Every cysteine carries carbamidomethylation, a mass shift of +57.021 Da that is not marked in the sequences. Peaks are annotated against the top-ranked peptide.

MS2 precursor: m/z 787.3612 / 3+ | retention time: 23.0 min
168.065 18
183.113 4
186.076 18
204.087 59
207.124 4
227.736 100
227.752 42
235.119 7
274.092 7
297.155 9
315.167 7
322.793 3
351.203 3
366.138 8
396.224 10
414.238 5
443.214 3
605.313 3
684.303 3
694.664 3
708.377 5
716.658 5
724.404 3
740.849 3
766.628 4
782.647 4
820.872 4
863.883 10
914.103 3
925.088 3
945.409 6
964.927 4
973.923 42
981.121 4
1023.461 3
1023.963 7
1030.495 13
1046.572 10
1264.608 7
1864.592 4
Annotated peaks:
- 973.923: y18²⁺
- 1030.495: y10
- 863.883: y16²⁺
- 396.224: b5-H2O
- 297.155: b4-H2O
- 315.167: b4
- 1264.608: y12
- 1023.963: y19²⁺+i
- 945.409: y17²⁺
- 414.238: b5
- 964.927: y18-H2O²⁺
- 1023.461: y19²⁺
Best match: GGVTVGYSCSQPHPSQGPTSNSR [0.90]
Modified residues: only the fixed ones | Molecular formula: C96H150N32O36S | Calculated monoisotopic mass: 2359.0611 Da | Mass error: +0.3 ppm

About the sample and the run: Enzyme: trypsin. Spectra were acquired by HCD fragmentation.